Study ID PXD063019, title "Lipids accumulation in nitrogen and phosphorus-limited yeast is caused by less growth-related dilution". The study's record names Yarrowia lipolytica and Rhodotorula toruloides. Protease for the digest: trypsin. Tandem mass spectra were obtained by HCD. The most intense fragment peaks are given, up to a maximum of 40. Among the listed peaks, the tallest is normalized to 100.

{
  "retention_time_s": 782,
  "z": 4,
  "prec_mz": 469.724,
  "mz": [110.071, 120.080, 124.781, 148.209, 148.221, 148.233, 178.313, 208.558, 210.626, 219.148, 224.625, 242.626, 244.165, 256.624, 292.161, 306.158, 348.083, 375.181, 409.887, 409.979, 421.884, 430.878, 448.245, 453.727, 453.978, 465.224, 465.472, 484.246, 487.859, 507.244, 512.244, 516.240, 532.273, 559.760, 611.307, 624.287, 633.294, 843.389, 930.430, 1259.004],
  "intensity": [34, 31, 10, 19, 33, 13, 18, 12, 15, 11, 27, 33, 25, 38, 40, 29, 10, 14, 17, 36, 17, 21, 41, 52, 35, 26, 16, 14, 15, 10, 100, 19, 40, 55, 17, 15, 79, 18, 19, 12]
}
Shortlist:
  RAM[Oxidation]HVFSTSSSHSNSPK (99%)
Formula: C77H122N26O27S | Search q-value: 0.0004 | From protein: Homocysteine S-methyltransferase (FGENESH: predicted gene_8.62, A0A0K3CMF6) | Protein positions: 231-247 | Precursor neutral mass: 1874.867 Da | Order taken from the database: R1-M3, S10-H12, S13-S15, P16-K17
Peak labels:
110.07: immonium H
120.08: immonium F
244.17: y2
256.62: b4++
306.16: b5++
375.18: b3
448.25: b4-CH4SO
453.73: precursor-CH4SO++++
453.98: precursor-CH4SO++++ 13C
465.22: precursor-H2O++++
465.47: precursor-NH3++++
484.25: a4
507.24: y10-H2O++
512.24: b4
516.24: y10++
532.27: y5
559.76: y11++
611.31: b5
624.29: y12-H2O++
633.29: y12++
843.39: y8
930.43: y9